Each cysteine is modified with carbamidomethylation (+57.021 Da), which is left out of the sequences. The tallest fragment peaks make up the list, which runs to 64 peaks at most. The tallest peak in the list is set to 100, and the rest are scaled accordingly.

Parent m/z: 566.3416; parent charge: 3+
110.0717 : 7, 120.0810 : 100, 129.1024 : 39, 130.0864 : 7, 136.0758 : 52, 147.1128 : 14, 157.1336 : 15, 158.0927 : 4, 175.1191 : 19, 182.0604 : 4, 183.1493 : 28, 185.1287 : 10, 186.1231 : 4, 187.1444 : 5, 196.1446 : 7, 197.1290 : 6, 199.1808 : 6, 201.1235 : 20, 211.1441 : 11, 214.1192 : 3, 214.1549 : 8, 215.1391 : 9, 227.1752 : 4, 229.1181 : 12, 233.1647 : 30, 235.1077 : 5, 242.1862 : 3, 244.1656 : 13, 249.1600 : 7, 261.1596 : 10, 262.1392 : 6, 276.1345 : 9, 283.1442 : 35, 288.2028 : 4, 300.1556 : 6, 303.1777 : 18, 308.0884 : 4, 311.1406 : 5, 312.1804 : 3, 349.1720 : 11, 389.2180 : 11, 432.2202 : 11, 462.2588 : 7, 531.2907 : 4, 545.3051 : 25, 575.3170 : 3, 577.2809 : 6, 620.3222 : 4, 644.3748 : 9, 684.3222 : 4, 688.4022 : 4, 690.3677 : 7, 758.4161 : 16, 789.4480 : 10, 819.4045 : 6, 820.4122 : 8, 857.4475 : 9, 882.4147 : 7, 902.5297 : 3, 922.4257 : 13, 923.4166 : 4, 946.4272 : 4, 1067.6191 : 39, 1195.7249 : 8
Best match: LFQIKPIVNVLEQR
ID confidence: firm, 99%
Runners-up: n/a
Theoretical neutral mass: 1696.0036 Da
Intensity explained: 38%
Bond coverage: 10 of 13
Stretches of unproven order: L1-F2, P6-V8
Explained peaks: y1 at 175.1191; y2 at 303.1777; y3 at 432.2202; y4 at 545.3051; y5 at 644.3748; y6 at 758.4161; y9 at 1067.6191; y10 at 1195.7249; b2 at 261.1596; b3 at 389.2180; y1-NH3 at 158.0927; a2 at 233.1647; Imm-F at 120.0810

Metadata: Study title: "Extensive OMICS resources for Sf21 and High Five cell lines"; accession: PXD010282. Species listed for the study: Spodoptera frugiperda and Trichoplusia ni. Sample details: strain: Sf21; material: cells; extract: tryptic peptides, high pH reversed-phase prefractionated; method: MaxQuant Andromeda peak list, HCD FTMS. Digestion protease: trypsin. Fragment peaks have been charge-reduced to 1+ wherever their charge could be determined.